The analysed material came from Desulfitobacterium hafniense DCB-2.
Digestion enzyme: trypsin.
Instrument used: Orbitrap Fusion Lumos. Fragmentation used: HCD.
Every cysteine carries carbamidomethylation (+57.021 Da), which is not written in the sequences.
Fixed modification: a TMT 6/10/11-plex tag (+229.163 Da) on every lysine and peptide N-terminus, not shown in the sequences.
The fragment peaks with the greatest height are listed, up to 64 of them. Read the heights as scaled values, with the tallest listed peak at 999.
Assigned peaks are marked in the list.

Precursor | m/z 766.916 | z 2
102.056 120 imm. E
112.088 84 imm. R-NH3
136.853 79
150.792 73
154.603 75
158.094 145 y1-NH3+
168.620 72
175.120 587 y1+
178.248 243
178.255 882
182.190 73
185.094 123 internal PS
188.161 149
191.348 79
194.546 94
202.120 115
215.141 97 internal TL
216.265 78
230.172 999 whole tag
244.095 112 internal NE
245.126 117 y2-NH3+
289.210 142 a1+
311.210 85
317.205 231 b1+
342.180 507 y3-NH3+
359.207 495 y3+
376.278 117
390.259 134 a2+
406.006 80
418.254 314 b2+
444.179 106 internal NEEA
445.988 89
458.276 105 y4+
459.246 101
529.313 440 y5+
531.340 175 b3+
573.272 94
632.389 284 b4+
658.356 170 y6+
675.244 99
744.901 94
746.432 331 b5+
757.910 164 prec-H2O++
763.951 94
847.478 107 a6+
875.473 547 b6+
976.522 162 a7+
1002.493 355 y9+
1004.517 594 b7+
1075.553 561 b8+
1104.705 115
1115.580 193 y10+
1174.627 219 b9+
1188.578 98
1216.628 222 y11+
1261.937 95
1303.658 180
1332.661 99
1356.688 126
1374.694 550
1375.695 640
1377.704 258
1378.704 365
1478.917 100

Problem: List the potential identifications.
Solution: STLTNEEAVPSR (99%)

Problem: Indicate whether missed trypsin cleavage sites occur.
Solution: Missed sites: 0.